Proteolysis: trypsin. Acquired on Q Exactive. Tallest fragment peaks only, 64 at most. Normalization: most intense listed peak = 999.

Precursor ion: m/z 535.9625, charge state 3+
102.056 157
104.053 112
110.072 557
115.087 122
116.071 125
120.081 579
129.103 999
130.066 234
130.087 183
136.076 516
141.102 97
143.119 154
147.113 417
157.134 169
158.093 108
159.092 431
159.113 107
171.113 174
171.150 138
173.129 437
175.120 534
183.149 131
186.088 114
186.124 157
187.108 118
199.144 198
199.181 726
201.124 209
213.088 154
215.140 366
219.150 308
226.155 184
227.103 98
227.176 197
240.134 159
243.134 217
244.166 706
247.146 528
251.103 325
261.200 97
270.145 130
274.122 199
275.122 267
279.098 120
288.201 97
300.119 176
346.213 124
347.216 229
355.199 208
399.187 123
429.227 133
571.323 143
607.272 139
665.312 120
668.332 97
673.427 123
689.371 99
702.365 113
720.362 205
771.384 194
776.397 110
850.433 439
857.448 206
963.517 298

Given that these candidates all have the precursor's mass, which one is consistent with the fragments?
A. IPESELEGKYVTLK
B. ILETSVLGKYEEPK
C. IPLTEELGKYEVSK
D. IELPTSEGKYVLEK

Best fit: B
For the b and y ions, the match counts are 1 for A, 7 for B, 1 for C and 2 for D.

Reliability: 0.99
Annotation: 147.113 -> y1, 244.166 -> y2, 187.108 -> y3^2, 665.312 -> y5, 850.433 -> y7, 963.517 -> y8, 227.176 -> b2, 129.103 -> y1-18, 130.087 -> y1-17, 226.155 -> y2-18, 355.199 -> y3-18, 199.181 -> a2, 102.056 -> immonium E, 136.076 -> immonium Y